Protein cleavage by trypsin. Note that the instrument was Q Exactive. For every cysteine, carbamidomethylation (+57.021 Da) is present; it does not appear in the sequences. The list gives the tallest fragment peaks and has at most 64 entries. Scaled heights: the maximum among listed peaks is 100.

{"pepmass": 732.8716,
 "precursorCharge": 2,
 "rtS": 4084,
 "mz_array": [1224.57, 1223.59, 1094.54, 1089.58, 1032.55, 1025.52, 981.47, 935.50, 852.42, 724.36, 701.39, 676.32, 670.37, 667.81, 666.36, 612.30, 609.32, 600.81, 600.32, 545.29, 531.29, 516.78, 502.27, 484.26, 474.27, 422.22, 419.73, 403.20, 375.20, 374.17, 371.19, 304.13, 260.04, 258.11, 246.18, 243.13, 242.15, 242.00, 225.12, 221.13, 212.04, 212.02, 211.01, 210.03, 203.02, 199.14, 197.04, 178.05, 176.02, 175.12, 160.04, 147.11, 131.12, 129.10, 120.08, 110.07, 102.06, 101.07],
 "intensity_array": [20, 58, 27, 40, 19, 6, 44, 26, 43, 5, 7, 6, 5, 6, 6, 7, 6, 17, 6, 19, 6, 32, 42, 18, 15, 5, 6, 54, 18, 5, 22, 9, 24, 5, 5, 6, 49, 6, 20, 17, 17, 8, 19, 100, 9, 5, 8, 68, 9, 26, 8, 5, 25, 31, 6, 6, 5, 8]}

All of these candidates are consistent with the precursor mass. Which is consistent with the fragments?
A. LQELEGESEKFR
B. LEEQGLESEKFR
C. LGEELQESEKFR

Choice A, LQELEGESEKFR.

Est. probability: 99%
Annotation:
175.12: y(1)
666.36: y(5)
852.42: y(7)
981.47: y(8)
1094.54: y(9)
1223.59: y(10)
612.30: y(10)++
676.32: y(11)++
242.15: b(2)
371.19: b(3)
667.81: y(11)-NH3++
225.12: b(2)-NH3
724.36: prec-NH3++
101.07: immonium Q
102.06: immonium E
120.08: immonium F